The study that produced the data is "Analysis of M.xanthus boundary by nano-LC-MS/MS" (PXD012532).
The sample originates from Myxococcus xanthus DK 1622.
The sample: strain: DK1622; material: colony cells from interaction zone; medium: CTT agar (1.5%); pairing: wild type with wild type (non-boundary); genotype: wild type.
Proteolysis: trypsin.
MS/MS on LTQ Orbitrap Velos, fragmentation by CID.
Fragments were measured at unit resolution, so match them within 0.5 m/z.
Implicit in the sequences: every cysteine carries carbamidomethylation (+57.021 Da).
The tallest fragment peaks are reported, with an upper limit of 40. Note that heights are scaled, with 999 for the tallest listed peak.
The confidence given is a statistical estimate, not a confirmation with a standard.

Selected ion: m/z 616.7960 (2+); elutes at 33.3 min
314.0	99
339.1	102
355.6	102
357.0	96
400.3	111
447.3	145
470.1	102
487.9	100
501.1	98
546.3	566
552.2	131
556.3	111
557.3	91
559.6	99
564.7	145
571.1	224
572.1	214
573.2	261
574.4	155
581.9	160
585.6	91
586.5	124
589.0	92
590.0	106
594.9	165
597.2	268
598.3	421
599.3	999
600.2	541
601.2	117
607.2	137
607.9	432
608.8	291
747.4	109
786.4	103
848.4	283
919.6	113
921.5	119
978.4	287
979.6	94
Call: VDVATDNAGQSR
ID confidence: probable, 90%
Runners-up: none close
Modifications: none
Formula: C48H81N17O21
Calculated monoisotopic mass: 1231.5793 Da
Precursor error: -1.5 ppm
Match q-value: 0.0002
Protein: ATP-grasp domain-containing protein (MXAN_0885, Q1DDX7)
Neutral mass: 1231.577 Da
Stretches of unproven order: V1-V3, D6-A8, G9-R12
What each peak is:
| m/z | ion |
|---|---|
| 314.0 | b3 |
| 447.3 | y4 |
| 607.9 | parent-H2O++ |
| 747.4 | y7 |
| 786.4 | b8 |
| 848.4 | y8 |
| 919.6 | y9 |